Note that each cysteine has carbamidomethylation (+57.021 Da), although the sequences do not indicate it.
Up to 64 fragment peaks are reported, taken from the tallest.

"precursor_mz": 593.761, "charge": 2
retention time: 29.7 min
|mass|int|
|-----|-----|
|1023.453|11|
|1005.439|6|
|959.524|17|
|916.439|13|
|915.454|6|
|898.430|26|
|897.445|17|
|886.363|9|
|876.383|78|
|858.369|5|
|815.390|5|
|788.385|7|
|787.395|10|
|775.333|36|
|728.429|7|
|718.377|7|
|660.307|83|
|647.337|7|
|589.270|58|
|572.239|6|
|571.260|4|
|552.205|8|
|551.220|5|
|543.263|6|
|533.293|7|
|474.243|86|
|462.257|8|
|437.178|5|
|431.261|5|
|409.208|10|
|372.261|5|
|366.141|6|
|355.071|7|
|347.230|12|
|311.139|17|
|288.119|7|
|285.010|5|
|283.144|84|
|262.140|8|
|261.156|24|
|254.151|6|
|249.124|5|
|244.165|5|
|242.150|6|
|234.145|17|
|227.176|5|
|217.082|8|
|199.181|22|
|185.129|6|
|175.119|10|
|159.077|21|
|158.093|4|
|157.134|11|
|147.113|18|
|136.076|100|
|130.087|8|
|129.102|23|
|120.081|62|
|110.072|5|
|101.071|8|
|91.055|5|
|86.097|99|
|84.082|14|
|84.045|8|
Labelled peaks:
175.119  y1 +R
474.243  y5
589.270  y6 +N(deam)
660.307  y7 +A
775.333  y8 +D
876.383  y9 +T
1023.453  y10 +F
311.139  b2 +YF
158.093  y1-17
572.239  y6-17
858.369  y9-18
1005.439  y10-18
283.144  a2
217.082  internal TD
249.124  internal FT
288.119  internal TDA
120.081  imm. F
136.076  imm. Y
Assignment: YFTDAN(deam)GNAGR (99%)
Modified residues: deamidation on N6; Matched intensity: 55%; Cleavages seen: 7 of 10; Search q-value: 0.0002; Measured neutral mass: 1185.507 Da

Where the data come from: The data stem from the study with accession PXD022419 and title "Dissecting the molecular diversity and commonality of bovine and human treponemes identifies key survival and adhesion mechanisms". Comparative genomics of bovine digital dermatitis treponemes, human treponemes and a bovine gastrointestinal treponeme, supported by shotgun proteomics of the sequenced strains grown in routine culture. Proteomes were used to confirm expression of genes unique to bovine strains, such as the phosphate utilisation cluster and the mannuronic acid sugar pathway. Sample conditions: organism: Treponema phagedenis; material: cell pellet. Proteolysis was carried out with trypsin. Data were collected on Q Exactive.